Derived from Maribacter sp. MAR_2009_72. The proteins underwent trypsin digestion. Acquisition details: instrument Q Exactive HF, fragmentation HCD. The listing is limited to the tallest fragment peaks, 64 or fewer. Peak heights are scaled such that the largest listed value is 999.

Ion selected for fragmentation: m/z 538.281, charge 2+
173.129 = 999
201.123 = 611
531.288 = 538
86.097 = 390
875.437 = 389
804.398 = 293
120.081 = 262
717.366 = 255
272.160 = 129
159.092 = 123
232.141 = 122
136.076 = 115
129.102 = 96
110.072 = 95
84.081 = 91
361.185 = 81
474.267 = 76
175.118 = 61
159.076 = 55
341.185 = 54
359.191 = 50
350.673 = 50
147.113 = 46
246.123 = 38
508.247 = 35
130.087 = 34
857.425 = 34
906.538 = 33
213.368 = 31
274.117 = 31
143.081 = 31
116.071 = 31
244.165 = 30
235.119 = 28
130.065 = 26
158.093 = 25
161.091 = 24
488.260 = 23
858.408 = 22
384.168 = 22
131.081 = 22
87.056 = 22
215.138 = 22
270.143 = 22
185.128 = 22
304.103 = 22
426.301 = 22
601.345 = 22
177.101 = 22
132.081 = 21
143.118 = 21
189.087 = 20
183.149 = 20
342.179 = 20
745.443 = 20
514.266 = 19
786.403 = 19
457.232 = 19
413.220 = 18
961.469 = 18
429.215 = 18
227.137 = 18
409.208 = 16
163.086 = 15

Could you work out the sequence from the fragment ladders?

Precursor m/z 538.281 at 2+ works out to 1074.547 Da neutral mass.

y ladder (C-terminus first), start = water + proton (19.018):
y1 175.118: +156.100 = R
y2 232.141: +57.023 = G
y3 361.185: +129.044 = E
y4 474.267: +113.082 = L/I
y5 531.288: +57.021 = G
y6 717.366: +186.078 = W
y7 804.398: +87.032 = S
y8 875.437: +71.039 = A
MH+ minus the last y ion: 200.12 = a gap consistent with L/I + S, or T + V

b ladder from the N-terminus, baseline proton = 1.007:
b2 201.123: +200.116 = a gap consistent with L/I + S, or T + V
b3 272.160: +71.037 = A
b4 359.191: +87.031 = S

So far the sequence reads [gap 200.116]ASWGLEGR, with masses in place of the unread parts. I and L are not distinguished.

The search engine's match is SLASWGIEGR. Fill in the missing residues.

Gap 200.116 -> SL (200.116)
The whole peptide comes to 1074.546 Da, against 1074.547 measured.

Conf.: 0.99
Annotation:
y1 +R 175.118
y2 +G 232.141
y3 +E 361.185
y4 +I 474.267
y5 +G 531.288
y6 +W 717.366
y7 +S 804.398
y8 +A 875.437
b2 +SL 201.123
b3 +A 272.160
b4 +S 359.191
y1-NH3 158.093
y5-NH3 514.266
y6-NH3^2 350.673
y8-H2O 857.425
y8-NH3 858.408
y8-H2O^2 429.215
b4-H2O 341.185
a2 173.129
a3 244.165
internal AS-CO 131.081
internal AS 159.076
internal LA 185.128
internal SW-CO 246.123
internal SW 274.117
imm. L/I 86.097
imm. W 159.092